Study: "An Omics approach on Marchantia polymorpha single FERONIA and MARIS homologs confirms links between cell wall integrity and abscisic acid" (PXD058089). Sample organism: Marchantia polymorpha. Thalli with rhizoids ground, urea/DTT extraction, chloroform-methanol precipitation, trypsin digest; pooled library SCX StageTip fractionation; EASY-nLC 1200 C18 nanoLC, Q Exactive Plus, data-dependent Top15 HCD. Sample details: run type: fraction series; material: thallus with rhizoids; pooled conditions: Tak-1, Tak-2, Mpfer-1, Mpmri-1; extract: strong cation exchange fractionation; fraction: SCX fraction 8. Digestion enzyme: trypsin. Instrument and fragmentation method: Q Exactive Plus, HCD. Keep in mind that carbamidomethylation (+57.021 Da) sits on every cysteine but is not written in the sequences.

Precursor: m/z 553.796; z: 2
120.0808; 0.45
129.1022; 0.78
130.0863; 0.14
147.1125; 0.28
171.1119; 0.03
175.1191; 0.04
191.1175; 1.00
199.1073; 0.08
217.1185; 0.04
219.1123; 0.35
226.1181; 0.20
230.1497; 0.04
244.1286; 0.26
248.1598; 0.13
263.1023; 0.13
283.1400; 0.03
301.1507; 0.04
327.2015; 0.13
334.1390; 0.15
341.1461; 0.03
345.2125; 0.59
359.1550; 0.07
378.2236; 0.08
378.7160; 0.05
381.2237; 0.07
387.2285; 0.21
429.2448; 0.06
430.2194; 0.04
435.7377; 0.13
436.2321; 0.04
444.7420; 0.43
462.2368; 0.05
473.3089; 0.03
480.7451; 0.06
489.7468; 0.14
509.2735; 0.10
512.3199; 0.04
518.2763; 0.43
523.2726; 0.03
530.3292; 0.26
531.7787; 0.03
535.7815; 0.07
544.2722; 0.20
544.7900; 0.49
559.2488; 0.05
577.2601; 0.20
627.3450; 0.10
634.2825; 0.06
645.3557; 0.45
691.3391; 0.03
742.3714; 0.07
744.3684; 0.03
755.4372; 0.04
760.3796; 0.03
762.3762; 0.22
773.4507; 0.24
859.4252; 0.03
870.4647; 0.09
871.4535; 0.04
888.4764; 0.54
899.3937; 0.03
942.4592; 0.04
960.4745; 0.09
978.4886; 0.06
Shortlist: {"AFDKDGKPTK": "99%"}
Calculated mass: 1105.5768 Da | Explained intensity: 90% | Backbone bonds with an ion: 9 of 9 | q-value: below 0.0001 | From protein: glycine--tRNA ligase (AXG93_4804s1110, A0A176VQ75) | Protein positions: 413-422 | Protein's organism: Marchantia polymorpha
Annotation: F immonium 120.0808, y1-H2O+ 129.1022, y1-NH3+ 130.0863, y1+ 147.1125, internal PT-CO 171.1119, a2+ 191.1175, internal PT 199.1073, b2+ 219.1123, y2-H2O+ 230.1497, internal DK 244.1286, y2+ 248.1598, internal FD 263.1023, internal KDG 301.1507, y3-H2O+ 327.2015, b3+ 334.1390, y3+ 345.2125, internal DKD 359.1550, y7-H2O++ 378.2236, y7-NH3++ 378.7160, y7++ 387.2285, internal KDGK 429.2448, b8++ 430.2194, y8-H2O++ 435.7377, y8-NH3++ 436.2321, y8++ 444.7420, b4+ 462.2368, y4+ 473.3089, b9++ 480.7451, y9-H2O++ 509.2735, y5-H2O+ 512.3199, y9++ 518.2763, y5+ 530.3292, p-H2O++ 544.7900, b5-H2O+ 559.2488, b5+ 577.2601, y6-H2O+ 627.3450, b6+ 634.2825, y6+ 645.3557, b7-H2O+ 744.3684, y7-H2O+ 755.4372, b7+ 762.3762, y7+ 773.4507, b8+ 859.4252, y8-H2O+ 870.4647, y8-NH3+ 871.4535, y8+ 888.4764, b9-H2O+ 942.4592, b9+ 960.4745